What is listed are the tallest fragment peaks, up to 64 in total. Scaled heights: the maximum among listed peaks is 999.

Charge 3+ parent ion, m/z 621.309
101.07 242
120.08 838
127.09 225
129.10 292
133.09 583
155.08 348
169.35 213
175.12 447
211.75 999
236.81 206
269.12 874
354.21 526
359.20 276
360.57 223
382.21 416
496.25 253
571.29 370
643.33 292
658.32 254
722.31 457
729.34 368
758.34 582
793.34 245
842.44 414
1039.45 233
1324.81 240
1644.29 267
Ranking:
1. [Delta:H(2)C(2)]-AGNLNFDVVIASPDTM[Oxidation]R 0.90
Mods: an acetaldehyde adduct on the N-terminus and oxidation on M16 | Calculated mass: 1860.9040 Da | Backbone bonds with an ion: 8 of 16 | Protein: Large ribosomal subunit protein uL1 (rplA, Q0K603) | Protein positions: 106-122 | Organism: Cupriavidus necator | Neutral mass: 1860.905 Da
Peaks accounted for:
101.07 242 ?
120.08 838 immonium F
127.09 225 a2
129.10 292 ?
133.09 583 ?
155.08 348 b2
169.35 213 ?
175.12 447 y1
211.75 999 ?
236.81 206 ?
269.12 874 b3
354.21 526 a4
359.20 276 y3-64
360.57 223 ?
382.21 416 b4
496.25 253 b5
571.29 370 y5-64
643.33 292 b6
658.32 254 y6-64
722.31 457 y6
729.34 368 ?
758.34 582 b7
793.34 245 ?
842.44 414 y8-64
1039.45 233 ?
1324.81 240 ?
1644.29 267 ?

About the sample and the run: organism=Cupriavidus necator H16. Sample conditions: strain: Re2058/pCB113 (derived from H16); material: promoter pull-down eluate from crude protein extract; medium: mineral salts medium with canola oil and urea; treatment: promoter DNA pull-down. Peptides were produced with trypsin as the protease. The peptides were measured on Q Exactive HF. Peaks come from MaxQuant's processed lists, in which most multiply charged fragments are given as 1+.